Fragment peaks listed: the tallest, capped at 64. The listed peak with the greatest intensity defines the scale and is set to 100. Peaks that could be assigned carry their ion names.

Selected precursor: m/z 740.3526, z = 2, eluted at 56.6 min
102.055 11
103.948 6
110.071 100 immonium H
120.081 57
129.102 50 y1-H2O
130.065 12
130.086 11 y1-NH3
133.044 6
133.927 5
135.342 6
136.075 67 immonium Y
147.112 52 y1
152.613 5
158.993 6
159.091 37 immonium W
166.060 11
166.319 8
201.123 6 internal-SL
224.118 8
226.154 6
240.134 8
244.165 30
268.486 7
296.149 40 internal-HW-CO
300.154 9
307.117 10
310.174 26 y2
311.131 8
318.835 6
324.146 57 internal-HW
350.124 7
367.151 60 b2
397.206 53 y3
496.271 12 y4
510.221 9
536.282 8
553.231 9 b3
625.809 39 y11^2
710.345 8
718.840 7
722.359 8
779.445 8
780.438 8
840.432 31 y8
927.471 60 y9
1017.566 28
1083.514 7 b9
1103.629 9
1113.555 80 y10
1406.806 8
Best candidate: (carb)-WHWSSGSLVSYK (99%)
Modifications: carbamylation on the N-terminus
Molecular formula: C69H94N18O19
Calculated monoisotopic mass: 1478.6943 Da
Mass error: -2.4 ppm
Share of listed intensity explained: 71%
Observed mass: 1478.691 Da
Stretches of unproven order: S5-L8

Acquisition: The material is from Homo sapiens. Conditions of this sample: material: urine; method: MStern blot, Q Exactive, 75 min gradient, DDA. Protein digestion was performed with trypsin. Fragmentation type: HCD.